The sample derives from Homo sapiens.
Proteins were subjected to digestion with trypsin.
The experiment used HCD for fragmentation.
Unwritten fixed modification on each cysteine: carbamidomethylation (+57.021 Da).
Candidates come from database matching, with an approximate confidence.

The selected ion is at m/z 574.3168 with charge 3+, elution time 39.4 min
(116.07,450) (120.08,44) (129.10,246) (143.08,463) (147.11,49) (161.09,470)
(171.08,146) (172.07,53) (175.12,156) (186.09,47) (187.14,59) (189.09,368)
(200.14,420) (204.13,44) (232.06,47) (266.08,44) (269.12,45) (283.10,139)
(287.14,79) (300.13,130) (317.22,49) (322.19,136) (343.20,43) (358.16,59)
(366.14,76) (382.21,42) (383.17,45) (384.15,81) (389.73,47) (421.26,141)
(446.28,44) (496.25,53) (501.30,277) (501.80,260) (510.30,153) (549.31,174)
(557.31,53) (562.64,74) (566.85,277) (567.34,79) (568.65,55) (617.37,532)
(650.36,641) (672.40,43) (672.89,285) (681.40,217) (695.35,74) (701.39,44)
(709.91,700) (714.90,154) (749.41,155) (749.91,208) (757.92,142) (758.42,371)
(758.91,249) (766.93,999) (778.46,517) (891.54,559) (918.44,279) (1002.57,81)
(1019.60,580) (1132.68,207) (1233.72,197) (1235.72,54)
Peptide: STNGQTIQLKTQVFR - 99%
Modifications: none; Calculated monoisotopic mass: 1719.9268 Da; Precursor mass error: +1.0 ppm; Measured neutral mass: 1719.929 Da; Order taken from the database: S1-T2
Matched peaks:
(116.07,450)[unknown] (120.08,44)[Imm-F] (129.10,246)[unknown] (143.08,463)[unknown] (147.11,49)[unknown] (161.09,470)[a2]
(171.08,146)[b2-H2O] (172.07,53)[int(NG)] (175.12,156)[y1] (186.09,47)[int(GQ)] (187.14,59)[unknown] (189.09,368)[b2]
(200.14,420)[unknown] (204.13,44)[unknown] (232.06,47)[unknown] (266.08,44)[unknown] (269.12,45)[int(GQT-H2O)] (283.10,139)[unknown]
(287.14,79)[int(GQT)] (300.13,130)[int(NGQ)] (317.22,49)[unknown] (322.19,136)[y2] (343.20,43)[int(QTI)] (358.16,59)[unknown]
(366.14,76)[unknown] (382.21,42)[unknown] (383.17,45)[unknown] (384.15,81)[unknown] (389.73,47)[y6 2+] (421.26,141)[y3]
(446.28,44)[y7 2+] (496.25,53)[unknown] (501.30,277)[y8-H2O 2+] (501.80,260)[unknown] (510.30,153)[y8 2+] (549.31,174)[y4]
(557.31,53)[unknown] (562.64,74)[unknown] (566.85,277)[unknown] (567.34,79)[unknown] (568.65,55)[unknown] (617.37,532)[y10 2+]
(650.36,641)[y5] (672.40,43)[y11-H2O 2+] (672.89,285)[y11-NH3 2+] (681.40,217)[y11 2+] (695.35,74)[unknown] (701.39,44)[y12-NH3 2+]
(709.91,700)[y12 2+] (714.90,154)[unknown] (749.41,155)[unknown] (749.91,208)[unknown] (757.92,142)[y13-H2O 2+] (758.42,371)[y13-NH3 2+]
(758.91,249)[unknown] (766.93,999)[y13 2+] (778.46,517)[y6] (891.54,559)[y7] (918.44,279)[unknown] (1002.57,81)[y8-NH3]
(1019.60,580)[y8] (1132.68,207)[y9] (1233.72,197)[y10] (1235.72,54)[unknown]